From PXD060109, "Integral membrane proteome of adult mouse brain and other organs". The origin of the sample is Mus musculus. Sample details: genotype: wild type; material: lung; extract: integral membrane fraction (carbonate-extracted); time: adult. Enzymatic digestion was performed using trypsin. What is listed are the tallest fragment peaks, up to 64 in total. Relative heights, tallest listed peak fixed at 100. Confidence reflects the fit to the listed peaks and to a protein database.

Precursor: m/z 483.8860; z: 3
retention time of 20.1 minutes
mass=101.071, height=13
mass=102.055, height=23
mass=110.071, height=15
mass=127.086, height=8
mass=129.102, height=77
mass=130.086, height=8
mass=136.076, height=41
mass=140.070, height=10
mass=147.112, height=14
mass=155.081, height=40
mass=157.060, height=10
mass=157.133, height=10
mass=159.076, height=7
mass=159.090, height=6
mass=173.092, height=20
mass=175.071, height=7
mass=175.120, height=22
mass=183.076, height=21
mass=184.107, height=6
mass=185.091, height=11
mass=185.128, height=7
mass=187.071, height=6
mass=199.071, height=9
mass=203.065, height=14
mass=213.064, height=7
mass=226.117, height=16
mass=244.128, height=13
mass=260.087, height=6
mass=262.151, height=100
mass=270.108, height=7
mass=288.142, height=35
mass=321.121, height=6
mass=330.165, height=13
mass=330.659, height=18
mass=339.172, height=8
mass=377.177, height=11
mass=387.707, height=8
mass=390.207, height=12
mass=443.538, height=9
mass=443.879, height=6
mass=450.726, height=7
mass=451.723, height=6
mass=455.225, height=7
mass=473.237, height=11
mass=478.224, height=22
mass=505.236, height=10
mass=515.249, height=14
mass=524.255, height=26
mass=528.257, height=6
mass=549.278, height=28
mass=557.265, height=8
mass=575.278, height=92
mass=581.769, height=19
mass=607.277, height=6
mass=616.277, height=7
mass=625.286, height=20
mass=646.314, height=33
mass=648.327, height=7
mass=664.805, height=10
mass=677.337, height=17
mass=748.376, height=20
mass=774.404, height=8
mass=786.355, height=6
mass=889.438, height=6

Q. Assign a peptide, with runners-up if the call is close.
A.
- EASDGTDKAPTDSR: almost certain, 99%

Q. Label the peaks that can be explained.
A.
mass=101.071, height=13 [unknown]
mass=102.055, height=23 [a1]
mass=110.071, height=15 [unknown]
mass=127.086, height=8 [unknown]
mass=129.102, height=77 [unknown]
mass=130.086, height=8 [unknown]
mass=136.076, height=41 [unknown]
mass=140.070, height=10 [unknown]
mass=147.112, height=14 [unknown]
mass=155.081, height=40 [unknown]
mass=157.060, height=10 [unknown]
mass=157.133, height=10 [unknown]
mass=159.076, height=7 [int AS]
mass=159.090, height=6 [unknown]
mass=173.092, height=20 [a2]
mass=175.071, height=7 [int SD-28]
mass=175.120, height=22 [y1]
mass=183.076, height=21 [b2-18]
mass=184.107, height=6 [unknown]
mass=185.091, height=11 [unknown]
mass=185.128, height=7 [unknown]
mass=187.071, height=6 [unknown]
mass=199.071, height=9 [unknown]
mass=203.065, height=14 [int SD]
mass=213.064, height=7 [unknown]
mass=226.117, height=16 [unknown]
mass=244.128, height=13 [int DK]
mass=260.087, height=6 [int SDG]
mass=262.151, height=100 [y2]
mass=270.108, height=7 [b3-18]
mass=288.142, height=35 [y5^2]
mass=321.121, height=6 [unknown]
mass=330.165, height=13 [unknown]
mass=330.659, height=18 [unknown]
mass=339.172, height=8 [unknown]
mass=377.177, height=11 [y3]
mass=387.707, height=8 [y7^2]
mass=390.207, height=12 [unknown]
mass=443.538, height=9 [unknown]
mass=443.879, height=6 [unknown]
mass=450.726, height=7 [unknown]
mass=451.723, height=6 [unknown]
mass=455.225, height=7 [unknown]
mass=473.237, height=11 [unknown]
mass=478.224, height=22 [y4]
mass=505.236, height=10 [unknown]
mass=515.249, height=14 [y10-18^2]
mass=524.255, height=26 [y10^2]
mass=528.257, height=6 [unknown]
mass=549.278, height=28 [unknown]
mass=557.265, height=8 [y5-18]
mass=575.278, height=92 [y5]
mass=581.769, height=19 [y11^2]
mass=607.277, height=6 [unknown]
mass=616.277, height=7 [y12-18^2]
mass=625.286, height=20 [y12^2]
mass=646.314, height=33 [y6]
mass=648.327, height=7 [unknown]
mass=664.805, height=10 [unknown]
mass=677.337, height=17 [unknown]
mass=748.376, height=20 [unknown]
mass=774.404, height=8 [y7]
mass=786.355, height=6 [unknown]
mass=889.438, height=6 [y8]

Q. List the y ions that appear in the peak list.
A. y1, y2, y3, y4, y5, y6, y7, y8, y10, y11 and y12.

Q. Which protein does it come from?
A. Liprin-beta-1 (Ppfibp1, Q8C8U0), residues 442 to 455.

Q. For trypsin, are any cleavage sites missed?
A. No cut occurred after K8, so the count is 1.

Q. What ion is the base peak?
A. The peak at m/z 262.151 comes from y2, that is, the last 2 residues (SR), charge 1+.